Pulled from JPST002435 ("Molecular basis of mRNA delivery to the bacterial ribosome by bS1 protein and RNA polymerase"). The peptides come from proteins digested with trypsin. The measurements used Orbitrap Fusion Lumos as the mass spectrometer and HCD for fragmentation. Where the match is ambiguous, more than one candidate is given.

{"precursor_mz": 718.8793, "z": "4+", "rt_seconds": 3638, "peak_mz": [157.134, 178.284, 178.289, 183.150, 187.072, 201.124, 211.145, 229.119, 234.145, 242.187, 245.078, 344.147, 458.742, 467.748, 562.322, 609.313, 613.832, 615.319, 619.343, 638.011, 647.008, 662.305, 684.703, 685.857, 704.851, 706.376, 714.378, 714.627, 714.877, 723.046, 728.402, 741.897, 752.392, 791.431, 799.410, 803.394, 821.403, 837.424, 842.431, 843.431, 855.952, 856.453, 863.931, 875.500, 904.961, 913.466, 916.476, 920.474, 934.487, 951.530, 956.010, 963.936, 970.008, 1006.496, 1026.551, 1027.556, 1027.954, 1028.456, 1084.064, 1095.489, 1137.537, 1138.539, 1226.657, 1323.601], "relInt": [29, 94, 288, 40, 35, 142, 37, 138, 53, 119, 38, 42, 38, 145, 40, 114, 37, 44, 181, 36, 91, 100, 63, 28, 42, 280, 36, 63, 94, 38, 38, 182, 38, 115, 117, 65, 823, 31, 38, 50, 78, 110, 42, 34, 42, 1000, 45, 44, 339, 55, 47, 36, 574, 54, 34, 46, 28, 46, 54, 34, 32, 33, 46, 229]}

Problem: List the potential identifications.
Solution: DLDEDIRGKDVLIVEDIIDSGNTLSK, 0.99

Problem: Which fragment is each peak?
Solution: 913.466: b(16) 2+; 821.403: y(8); 970.008: b(17) 2+; 934.487: y(9); 706.376: y(7); 741.897: b(13) 2+; 619.343: y(6); 467.748: y(9) 2+; 201.124: a(2); 229.119: b(2); 791.431: b(14) 2+; 609.313: b(16) 3+; 856.453: b(15) 2+ isotope; 714.877: prec-NH3 4+ isotope; 647.008: b(17) 3+; 855.952: b(15) 2+; 803.394: y(8)-H2O; 714.627: prec-NH3 4+; 684.703: b(18) 3+; 1084.064: b(19) 2+; 234.145: y(2); 916.476: y(9)-H2O; 904.961: b(16)-NH3 2+; 344.147: b(3); 562.322: y(5); 245.078: int DE; 723.046: b(19) 3+; 458.742: y(9)-H2O 2+; 714.378: prec-H2O 4+; 1026.551: b(18) 2+

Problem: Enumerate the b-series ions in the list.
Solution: b2, b3, b13, b14, b15, b16, b17, b18 and b19.